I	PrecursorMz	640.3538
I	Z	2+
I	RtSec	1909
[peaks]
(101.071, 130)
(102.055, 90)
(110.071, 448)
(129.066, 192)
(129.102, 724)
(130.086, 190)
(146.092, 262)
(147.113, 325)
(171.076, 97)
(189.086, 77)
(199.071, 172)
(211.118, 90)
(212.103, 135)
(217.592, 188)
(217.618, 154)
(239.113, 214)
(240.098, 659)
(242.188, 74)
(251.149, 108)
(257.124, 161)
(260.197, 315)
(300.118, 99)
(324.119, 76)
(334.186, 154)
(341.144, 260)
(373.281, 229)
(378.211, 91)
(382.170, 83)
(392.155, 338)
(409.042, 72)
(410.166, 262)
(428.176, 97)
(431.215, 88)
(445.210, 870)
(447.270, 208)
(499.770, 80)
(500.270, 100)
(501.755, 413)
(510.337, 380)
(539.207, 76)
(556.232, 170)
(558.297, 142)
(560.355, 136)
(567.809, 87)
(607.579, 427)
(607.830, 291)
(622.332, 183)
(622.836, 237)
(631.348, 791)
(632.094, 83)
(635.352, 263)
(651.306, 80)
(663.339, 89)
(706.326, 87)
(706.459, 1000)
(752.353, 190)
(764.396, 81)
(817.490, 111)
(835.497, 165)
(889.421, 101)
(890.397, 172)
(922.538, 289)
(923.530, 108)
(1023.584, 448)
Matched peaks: 147.113 -> y(1) +K | 260.197 -> y(2) +L | 373.281 -> y(3) +I | 510.337 -> y(4) +H | 706.459 -> y(6) +PV | 835.497 -> y(7) +E | 922.538 -> y(8) +S | 1023.584 -> y(9) +T | 257.124 -> b(2) +QQ | 445.210 -> b(4) +TS | 129.102 -> y(1)-18 | 130.086 -> y(1)-17 | 242.188 -> y(2)-18 | 817.490 -> y(7)-18 | 567.809 -> y(10)-17^2+ | 239.113 -> b(2)-18 | 240.098 -> b(2)-17 | 341.144 -> b(3)-17 | 428.176 -> b(4)-17 | 556.232 -> b(5)-18 | 752.353 -> b(7)-18 | 889.421 -> b(8)-18 | 890.397 -> b(8)-17 | 501.755 -> b(9)-18^2+ | 558.297 -> b(10)-18^2+ | 101.071 -> a(1) | 631.348 -> p-18^2+ | 171.076 -> int TS-18 | 189.086 -> int TS | 251.149 -> int HI | 334.186 -> int PVH | 447.270 -> int PVHI | 560.355 -> int PVHIL | 102.055 -> imm(E) | 110.071 -> imm(H)
Sequence: QQTSEPVHILK 99%
Modified residues: none | Theoretical neutral mass: 1278.6932 Da | Error: -0.1 ppm | Matched intensity: 69% | From protein: E3 ubiquitin-protein ligase MYCBP2 (Mycbp2, Q7TPH6) | Species: Mus musculus | Measured neutral mass: 1278.693 Da | Order not shown by the fragments: P6-V7

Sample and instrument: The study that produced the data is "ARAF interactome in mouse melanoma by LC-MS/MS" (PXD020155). Taxon: Mus musculus. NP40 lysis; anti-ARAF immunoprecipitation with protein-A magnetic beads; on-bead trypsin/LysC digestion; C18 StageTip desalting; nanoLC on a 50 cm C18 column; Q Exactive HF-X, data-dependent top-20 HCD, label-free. Conditions of this sample: strain: NRAS-mutated mouse melanoma cells; material: cultured melanoma cells; medium: HAM F-12 with 10% fetal bovine serum; extract: anti-ARAF immunoprecipitation, on-bead tryptic digest. Enzymatic digestion was performed using trypsin. Spectra were recorded on Q Exactive HF-X using HCD fragmentation.